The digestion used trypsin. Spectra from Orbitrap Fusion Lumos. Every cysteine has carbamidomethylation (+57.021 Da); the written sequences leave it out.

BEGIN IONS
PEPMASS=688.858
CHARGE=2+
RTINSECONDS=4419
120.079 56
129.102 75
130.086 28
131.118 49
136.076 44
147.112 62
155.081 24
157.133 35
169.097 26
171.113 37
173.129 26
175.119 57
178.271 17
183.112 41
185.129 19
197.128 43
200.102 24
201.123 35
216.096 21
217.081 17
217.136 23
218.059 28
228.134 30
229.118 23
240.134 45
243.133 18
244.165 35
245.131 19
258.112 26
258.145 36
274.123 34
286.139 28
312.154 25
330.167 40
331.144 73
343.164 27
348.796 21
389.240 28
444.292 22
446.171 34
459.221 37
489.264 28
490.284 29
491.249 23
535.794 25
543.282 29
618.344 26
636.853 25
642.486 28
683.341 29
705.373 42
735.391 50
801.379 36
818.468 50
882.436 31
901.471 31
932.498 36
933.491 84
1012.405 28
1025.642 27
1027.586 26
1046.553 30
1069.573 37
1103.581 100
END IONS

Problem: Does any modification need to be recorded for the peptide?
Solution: Nope.

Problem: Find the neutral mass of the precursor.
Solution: Neutral mass = 2 × (m/z − 1.00728) = 1375.701 Da.

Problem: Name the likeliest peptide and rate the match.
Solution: LCGLDINTTIEK
Confidence in the match: 99%

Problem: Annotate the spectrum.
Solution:
y(1)-18	129.10
y(1)-17	130.09
y(1)	147.11
y(2)-18	258.15
b(2)	274.12
int. GLD	286.14
b(3)	331.14
y(3)	389.24
int. CGLD	446.17
y(4)	490.28
y(6)	705.37
y(7)	818.47
y(8)	933.49
y(9)	1046.55
y(10)	1103.58

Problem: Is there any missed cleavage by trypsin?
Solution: Zero missed sites.

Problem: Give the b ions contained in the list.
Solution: b2 and b3.

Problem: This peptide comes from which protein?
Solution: Cilia- and flagella-associated protein 61 N-terminal domain-containing protein (g.27482, A0A1B6FN19, Cuerna arida), residues 956 to 967 (not unique: other genes encoding it, 1).

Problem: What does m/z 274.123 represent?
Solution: m/z 274.123 is assigned as b(2), that is, the first 2 residues (LC), charge 1+.